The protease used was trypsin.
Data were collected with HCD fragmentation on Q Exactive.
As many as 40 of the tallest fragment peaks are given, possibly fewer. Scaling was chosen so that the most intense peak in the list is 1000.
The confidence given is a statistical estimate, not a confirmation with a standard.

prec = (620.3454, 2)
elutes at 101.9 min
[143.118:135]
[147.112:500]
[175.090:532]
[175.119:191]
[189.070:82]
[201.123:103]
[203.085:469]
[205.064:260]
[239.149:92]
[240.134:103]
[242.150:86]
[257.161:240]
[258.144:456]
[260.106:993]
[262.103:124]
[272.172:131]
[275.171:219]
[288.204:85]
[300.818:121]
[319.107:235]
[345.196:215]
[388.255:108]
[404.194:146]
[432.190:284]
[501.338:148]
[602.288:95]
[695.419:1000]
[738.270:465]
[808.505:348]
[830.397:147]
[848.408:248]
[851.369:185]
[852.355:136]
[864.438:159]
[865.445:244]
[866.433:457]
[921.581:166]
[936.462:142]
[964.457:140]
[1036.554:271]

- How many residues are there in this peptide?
  It contains 11 residues.

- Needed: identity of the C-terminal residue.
  Residue: arginine (R).

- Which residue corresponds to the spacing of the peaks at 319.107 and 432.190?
  Gap 113.083: leucine or isoleucine (L/I), residue mass 113.084.

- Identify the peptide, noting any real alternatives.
  #1 M[Oxidation]GNIIPLNVPR, secure

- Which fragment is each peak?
  y6 = 695.42; y7 = 808.51; b4 = 432.19; b2 = 205.06; b3 = 319.11; y1 = 175.12; y8 = 921.58; a4 = 404.19; y2 = 272.17

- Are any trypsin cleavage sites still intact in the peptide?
  It has none.

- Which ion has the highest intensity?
  The peak at m/z 695.419 belongs to y6, i.e. the last 6 residues (PLNVPR), charge 1+.

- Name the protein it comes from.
  Cytochrome P450 2J4 (CYP2J4, Q9QXF7), residues 371 to 381 (not unique: other genes encoding it, 2).